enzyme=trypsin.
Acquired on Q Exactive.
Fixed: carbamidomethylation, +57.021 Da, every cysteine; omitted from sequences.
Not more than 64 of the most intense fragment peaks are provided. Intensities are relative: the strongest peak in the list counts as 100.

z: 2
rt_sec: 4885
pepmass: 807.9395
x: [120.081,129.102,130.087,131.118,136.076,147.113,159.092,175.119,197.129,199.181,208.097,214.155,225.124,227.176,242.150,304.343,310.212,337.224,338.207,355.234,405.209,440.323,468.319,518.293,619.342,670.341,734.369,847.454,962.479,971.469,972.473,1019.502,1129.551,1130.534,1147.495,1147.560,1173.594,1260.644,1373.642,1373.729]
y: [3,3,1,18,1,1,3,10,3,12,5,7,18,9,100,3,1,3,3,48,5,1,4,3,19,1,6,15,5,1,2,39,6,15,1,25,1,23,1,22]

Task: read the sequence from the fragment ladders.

The precursor has m/z 807.9395 and charge 2+, which gives a neutral mass of 1613.864 Da.

We read the y series from the C-terminus, starting from water plus a proton (19.018):
y1 175.119: +156.101 = R
y3 405.209: +230.090 = a gap that fits E + T, or M + V (order open)
y4 518.293: +113.084 = L/I
y5 619.342: +101.049 = T
y6 734.369: +115.027 = D
y7 847.454: +113.085 = L/I
y8 962.479: +115.025 = D
y9 1019.502: +57.023 = G
y10 1147.560: +128.058 = Q
y11 1260.644: +113.084 = L/I
y12 1373.729: +113.085 = L/I
Last y ion to whole peptide (MH+): 241.14 = a gap that fits L/I + Q (order open)

b ions, from the N-terminus, starting at a proton (1.007):
b2 242.150: +241.143 = a gap that fits L/I + Q (order open)
b3 355.234: +113.084 = L/I
b4 468.319: +113.085 = L/I

Sequence with mass gaps: (241.143 Da)LLQGDLDTL(230.090 Da)R. L stands for leucine or isoleucine, which have the same mass.

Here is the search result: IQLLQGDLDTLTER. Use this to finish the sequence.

IQ accounts for the 241.143 gap (calc. 241.143).
TE accounts for the 230.090 gap (calc. 230.090).
Whole peptide: calculated 1613.862 Da, measured 1613.864.

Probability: 0.99
Fragment annotation:
175.119,y1
405.209,y3
518.293,y4
619.342,y5
734.369,y6
847.454,y7
962.479,y8
1019.502,y9
1147.560,y10
1260.644,y11
1373.729,y12
242.150,b2
355.234,b3
468.319,b4
1129.551,y10-H2O
1130.534,y10-NH3
225.124,b2-NH3
337.224,b3-H2O
338.207,b3-NH3
214.155,a2
440.323,a4
199.181,internal-LL-CO
227.176,internal-LL